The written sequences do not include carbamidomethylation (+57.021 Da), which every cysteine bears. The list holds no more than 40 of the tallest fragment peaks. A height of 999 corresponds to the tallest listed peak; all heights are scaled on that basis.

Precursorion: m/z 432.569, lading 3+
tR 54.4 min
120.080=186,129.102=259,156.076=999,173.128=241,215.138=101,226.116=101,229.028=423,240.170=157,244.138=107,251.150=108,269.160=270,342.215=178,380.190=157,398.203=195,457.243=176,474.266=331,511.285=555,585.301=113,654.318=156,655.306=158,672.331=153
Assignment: KNVN[Deamidated]QSLLELH
Estimated confidence: high, 90%
Runners-up: KN[Deamidated]VNQSLLELH (very low, 5%)
Mods: deamidation on N4 | Calculated mass: 1294.6881 Da | Explained intensity: 65% | Bonds covered: 8 of 10 | Observed mass: 1294.685 Da
Annotated peaks under the best match: 156.076: y1+, 226.116: b2-NH3+, 251.150: y2-H2O+, 269.160: y2+, 342.215: b3+, 380.190: y3-H2O+, 398.203: y3+, 457.243: b4+, 511.285: y4+, 585.301: b5+, 654.318: b6-H2O+, 655.306: b6-NH3+, 672.331: b6+

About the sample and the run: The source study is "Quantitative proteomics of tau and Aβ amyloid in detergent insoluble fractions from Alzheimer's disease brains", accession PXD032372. The sample under study is from Homo sapiens. Recorded for this sample: material: frontal cortex; clinical group: Alzheimer's disease. enzyme=Lys-N. Acquired on Orbitrap Eclipse with HCD.